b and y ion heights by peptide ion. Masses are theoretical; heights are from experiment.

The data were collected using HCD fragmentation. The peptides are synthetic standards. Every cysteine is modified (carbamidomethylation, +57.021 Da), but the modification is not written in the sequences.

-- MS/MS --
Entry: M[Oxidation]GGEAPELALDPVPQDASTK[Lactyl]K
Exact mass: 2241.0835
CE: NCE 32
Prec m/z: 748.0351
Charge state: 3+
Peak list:
147.113 23 "y1";
205.064 6 "b2";
262.086 4 "b3";
347.229 9 "y2";
391.128 7 "b4";
425.219 4 "y7^2";
462.165 13 "b5";
473.746 70 "y8^2";
523.280 1 "y9^2";
535.309 10 "y4";
571.806 4 "y10^2";
606.346 12 "y5";
629.320 1 "y11^2";
688.261 23 "b7";
721.373 27 "y6";
721.380 27 "y13^2";
801.345 13 "b8";
849.431 5 "y7";
872.382 27 "b9";
926.489 1 "y17^2";
946.484 100 "y8";
985.466 2 "b10";
991.010 1 "y18^2";
1045.552 4 "y9";
1100.493 7 "b11";
1142.605 29 "y10";
1197.546 1 "b12";
1257.632 10 "y11";
1296.614 1 "b13";
1370.716 2 "y12"

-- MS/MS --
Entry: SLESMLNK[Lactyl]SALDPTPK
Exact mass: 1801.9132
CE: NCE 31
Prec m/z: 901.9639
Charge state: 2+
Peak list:
147.113 74 "y1";
201.123 71 "b2";
244.166 64 "y2";
330.166 40 "b3";
417.198 25 "b4";
442.266 100 "y4";
548.238 10 "b5";
557.293 23 "y5";
567.279 23 "b10^2";
571.806 4 "y10^2";
628.348 5 "y11^2";
661.323 2 "b6";
670.377 12 "y6";
741.414 42 "y7";
775.365 19 "b7";
828.446 43 "y8";
975.482 8 "b8";
1028.562 5 "y9";
1142.605 20 "y10";
1255.689 21 "y11";
1386.730 9 "y12";
1473.762 5 "y13";
1559.762 6 "b14";
1602.804 9 "y14";
1715.888 4 "y15"

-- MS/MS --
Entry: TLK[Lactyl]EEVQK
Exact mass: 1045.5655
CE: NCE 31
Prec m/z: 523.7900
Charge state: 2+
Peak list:
147.113 31 "y1";
215.139 27 "b2";
275.171 16 "y2";
337.174 3 "b5^2";
374.240 15 "y3";
386.708 1 "b6^2";
415.255 14 "b3";
416.724 23 "y6^2";
473.266 27 "y7^2";
503.282 13 "y4";
544.298 3 "b4";
632.325 43 "y5";
673.340 4 "b5";
772.409 1 "b6";
832.441 100 "y6";
900.467 2 "b7";
945.525 5 "y7"

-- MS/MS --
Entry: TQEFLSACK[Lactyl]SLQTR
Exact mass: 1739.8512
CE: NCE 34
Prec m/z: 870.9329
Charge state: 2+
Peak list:
175.119 79 "y1";
230.114 100 "b2";
276.167 28 "y2";
359.156 81 "b3";
404.225 14 "y3";
506.225 16 "b4";
517.309 9 "y4";
604.341 33 "y5";
804.457 20 "y6"

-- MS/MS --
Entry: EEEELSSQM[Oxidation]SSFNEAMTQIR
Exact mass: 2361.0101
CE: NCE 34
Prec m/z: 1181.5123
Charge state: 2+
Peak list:
175.119 100 "y1";
259.092 37 "b2";
416.262 13 "y3";
517.178 13 "b4";
517.309 27 "y4";
648.350 22 "y5";
719.387 25 "y6";
848.429 12 "y7";
962.472 20 "y8";
1109.541 13 "y9";
1283.605 22 "y11";
1732.763 15 "y15"

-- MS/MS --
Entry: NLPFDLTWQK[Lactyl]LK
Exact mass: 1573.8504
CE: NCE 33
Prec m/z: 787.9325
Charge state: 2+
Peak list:
147.113 32 "y1";
228.134 35 "b2";
260.197 17 "y2";
325.187 15 "b3";
460.313 42 "y3";
588.372 28 "y4";
674.369 38 "y10^2";
774.451 55 "y5";
875.499 78 "y6";
988.583 38 "y7";
1103.609 100 "y8";
1250.678 55 "y9";
1347.731 80 "y10"

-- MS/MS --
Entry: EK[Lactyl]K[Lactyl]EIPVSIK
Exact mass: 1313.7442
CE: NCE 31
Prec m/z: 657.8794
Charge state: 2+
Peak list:
147.113 51 "y1";
260.197 15 "y2";
330.166 40 "b2";
347.229 30 "y3";
393.242 1 "y7^2";
446.297 6 "y4";
493.300 7 "y8^2";
528.285 2 "b8^2";
530.282 15 "b3";
543.350 100 "y5";
593.358 3 "y9^2";
656.434 17 "y6";
659.325 10 "b4";
785.477 36 "y7";
968.530 1 "b7";
985.593 49 "y8";
1055.562 2 "b8";
1168.646 5 "b9"

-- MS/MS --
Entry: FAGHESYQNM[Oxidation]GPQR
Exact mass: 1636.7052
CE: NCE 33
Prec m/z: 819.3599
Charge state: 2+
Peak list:
175.119 24 "y1";
413.193 72 "b4";
457.252 51 "y4";
542.236 73 "b5";
681.796 51 "y11^2";
846.389 29 "y7";
1009.452 34 "y8";
1096.484 100 "y9";
1225.527 86 "y10"